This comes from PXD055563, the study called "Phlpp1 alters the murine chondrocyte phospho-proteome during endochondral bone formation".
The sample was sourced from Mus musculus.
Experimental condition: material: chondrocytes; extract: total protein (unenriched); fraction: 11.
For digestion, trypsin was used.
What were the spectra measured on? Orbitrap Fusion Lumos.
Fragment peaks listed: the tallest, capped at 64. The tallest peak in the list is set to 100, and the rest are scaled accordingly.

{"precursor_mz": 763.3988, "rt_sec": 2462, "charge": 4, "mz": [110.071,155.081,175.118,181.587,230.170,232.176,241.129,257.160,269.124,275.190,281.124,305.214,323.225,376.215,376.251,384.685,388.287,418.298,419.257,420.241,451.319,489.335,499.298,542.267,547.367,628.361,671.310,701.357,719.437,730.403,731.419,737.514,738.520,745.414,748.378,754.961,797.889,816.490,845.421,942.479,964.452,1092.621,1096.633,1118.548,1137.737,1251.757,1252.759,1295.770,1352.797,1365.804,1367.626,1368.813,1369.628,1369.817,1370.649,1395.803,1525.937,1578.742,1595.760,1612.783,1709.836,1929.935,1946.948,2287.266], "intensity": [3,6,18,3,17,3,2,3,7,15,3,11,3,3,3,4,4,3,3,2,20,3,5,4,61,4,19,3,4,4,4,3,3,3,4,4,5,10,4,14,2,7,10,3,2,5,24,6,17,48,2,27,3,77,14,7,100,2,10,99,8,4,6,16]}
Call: QRQEEPPPGPQRPDPPASAAAGPGNPK(+304.21)
ID confidence: 0.90
Competing matches: none
Mods: a TMTpro tag on K27 | Formula: C125[13C]7H209N39[15N]2O42 | Monoisotopic mass: 3049.5654 Da | Explained intensity: 26% | Cleavages seen: 8 of 26 | Protein match: Telomerase RNA component interacting RNase (Trir, Q9D735) | Protein's organism: Mus musculus | Observed mass: 3049.566 Da
Identified fragments:
269.124  internal PGN
305.214  intact tag
384.685  b6++
451.319  y1
542.267  b4
671.310  b5
719.437  y4
797.889  b14-H2O++
816.490  y5
1595.760  b14-NH3
1612.783  b14
1709.836  b15
1946.948  b18-H2O